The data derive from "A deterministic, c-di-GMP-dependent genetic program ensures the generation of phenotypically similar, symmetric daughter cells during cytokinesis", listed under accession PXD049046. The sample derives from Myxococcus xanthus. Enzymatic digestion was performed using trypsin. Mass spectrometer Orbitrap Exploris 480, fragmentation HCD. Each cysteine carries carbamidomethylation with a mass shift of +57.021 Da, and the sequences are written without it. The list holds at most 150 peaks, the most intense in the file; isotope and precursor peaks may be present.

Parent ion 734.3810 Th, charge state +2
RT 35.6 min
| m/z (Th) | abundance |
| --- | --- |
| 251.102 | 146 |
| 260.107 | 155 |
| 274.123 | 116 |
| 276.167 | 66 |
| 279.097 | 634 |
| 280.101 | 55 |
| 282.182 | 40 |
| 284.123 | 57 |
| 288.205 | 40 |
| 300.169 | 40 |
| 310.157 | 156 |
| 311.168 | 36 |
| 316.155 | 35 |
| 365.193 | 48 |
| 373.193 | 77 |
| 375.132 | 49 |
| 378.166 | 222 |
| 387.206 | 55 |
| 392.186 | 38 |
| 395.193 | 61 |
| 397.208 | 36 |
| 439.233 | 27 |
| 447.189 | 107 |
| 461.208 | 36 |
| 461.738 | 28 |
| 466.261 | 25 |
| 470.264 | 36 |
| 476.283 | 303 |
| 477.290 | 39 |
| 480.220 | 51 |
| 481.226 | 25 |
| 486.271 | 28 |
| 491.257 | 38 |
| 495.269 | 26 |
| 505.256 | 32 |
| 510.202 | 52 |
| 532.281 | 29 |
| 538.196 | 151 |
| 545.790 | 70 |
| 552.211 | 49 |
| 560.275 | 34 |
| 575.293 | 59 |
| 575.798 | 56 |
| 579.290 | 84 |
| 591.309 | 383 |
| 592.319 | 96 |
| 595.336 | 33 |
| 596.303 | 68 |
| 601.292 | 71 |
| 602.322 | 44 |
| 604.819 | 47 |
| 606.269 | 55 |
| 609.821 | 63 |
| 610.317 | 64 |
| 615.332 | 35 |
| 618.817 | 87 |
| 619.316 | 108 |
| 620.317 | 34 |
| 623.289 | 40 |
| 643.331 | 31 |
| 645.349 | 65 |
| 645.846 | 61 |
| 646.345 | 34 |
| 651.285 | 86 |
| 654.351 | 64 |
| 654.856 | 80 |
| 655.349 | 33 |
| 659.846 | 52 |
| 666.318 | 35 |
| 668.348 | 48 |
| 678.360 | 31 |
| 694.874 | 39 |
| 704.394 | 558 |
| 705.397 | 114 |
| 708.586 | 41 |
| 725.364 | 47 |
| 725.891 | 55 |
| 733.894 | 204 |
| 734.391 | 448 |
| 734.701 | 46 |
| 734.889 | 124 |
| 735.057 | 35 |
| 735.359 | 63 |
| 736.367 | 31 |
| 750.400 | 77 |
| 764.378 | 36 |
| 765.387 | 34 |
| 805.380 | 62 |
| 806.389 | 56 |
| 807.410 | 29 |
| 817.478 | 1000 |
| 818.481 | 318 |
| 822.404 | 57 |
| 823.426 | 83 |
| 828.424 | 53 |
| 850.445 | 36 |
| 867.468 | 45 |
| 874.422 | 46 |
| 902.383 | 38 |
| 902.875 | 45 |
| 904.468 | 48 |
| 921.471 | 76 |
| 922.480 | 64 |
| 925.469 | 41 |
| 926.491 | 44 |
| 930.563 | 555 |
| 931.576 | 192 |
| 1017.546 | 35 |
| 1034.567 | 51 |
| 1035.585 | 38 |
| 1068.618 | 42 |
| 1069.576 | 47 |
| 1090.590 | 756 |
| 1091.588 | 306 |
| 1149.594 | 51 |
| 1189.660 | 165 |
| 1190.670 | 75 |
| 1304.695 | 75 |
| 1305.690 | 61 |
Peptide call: YDVCILLDSITR, very high, 99%
Chemical formula: C64H106N16O21S | Calculated monoisotopic mass: 1466.7439 Da | Bonds covered: 9 of 11 | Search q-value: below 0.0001 | Taxon: Myxococcus xanthus | Precursor neutral mass: 1466.747 Da
Explained peaks: 276.17 y2, 476.28 y4, 591.31 y5, 704.39 y6, 817.48 y7, 930.56 y8, 1090.59 y9, 1189.66 y10, 595.34 y10 2+, 1304.70 y11, 279.10 b2, 378.17 b3, 538.20 b4, 651.29 b5, 251.10 a2, 510.20 a4, 623.29 a5, 260.11 internal VC, 274.12 internal CI, 373.19 internal VCI, 375.13 internal DVC, 387.21 internal CIL, 486.27 internal VCIL, 280.10 b2 isotope, 477.29 y4 isotope, 705.40 y6 isotope, 818.48 y7 isotope, 1091.59 y9 isotope, 1190.67 y10 isotope, 1305.69 y11 isotope